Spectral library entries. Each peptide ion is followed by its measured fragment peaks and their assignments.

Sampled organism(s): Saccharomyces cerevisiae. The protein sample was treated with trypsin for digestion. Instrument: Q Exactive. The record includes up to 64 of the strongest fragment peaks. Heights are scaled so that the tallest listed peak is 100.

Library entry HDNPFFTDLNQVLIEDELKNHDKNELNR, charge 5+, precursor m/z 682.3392
  243.109   25% int. NQ
  253.092   15% b2
  292.133   30%
  300.135   6%
  306.131   12% b5^2
  325.150   7%
  328.130   10%
  342.176   13% int. NQV
  346.136   11% int. FTD-H2O
  349.124   30% b3-H2O
  364.148   16% int. FTD
  367.135   100% b3
  379.665   8% b6^2
  402.245   9% y3
  430.230   7%
  455.259   7% int. LNQV
  464.187   59% b4
  471.222   7% int. DLNQ
  478.698   7% b8-H2O^2
  487.255   17%
  544.320   6%
  570.280   12% y9^2
  572.265   7%
  583.258   18% a5
  611.255   92% b5
  622.980   11% y15^3
  645.327   13% y5
  650.313   25%
  656.295   7% b11-H2O^2
  660.676   15% y16^3
  690.866   12% y11^2
  693.697   7% y17^3
  730.339   7%
  730.709   10%
  755.386   10% y12^2
  758.323   31% b6
  773.425   23% y6
  804.395   7% y13-NH3^2
  812.905   16% y13^2
  813.383   47%
  824.411   8%
  827.360   7%
  868.422   10% y14-H2O^2
  877.425   44% y14^2
  880.457   6%
  888.448   12% y7
  925.456   9% y15-NH3^2
  926.455   16%
  933.966   47% y15^2
  974.393   41% b8
  981.999   14% y16-NH3^2
  990.511   66% y16^2
  1025.503   12% y8
  1031.531   7% y17-NH3^2
  1040.043   29% y17^2
  1087.481   8% b9
  1096.052   8%
  1104.077   11% y18^2
  1104.564   7%
  1139.549   18% y9
  1161.091   9% y19^2
  1161.596   14% y19^2 isotope
  1237.592   9%
  1267.639   7% y10
Match confidence: almost certain, 99%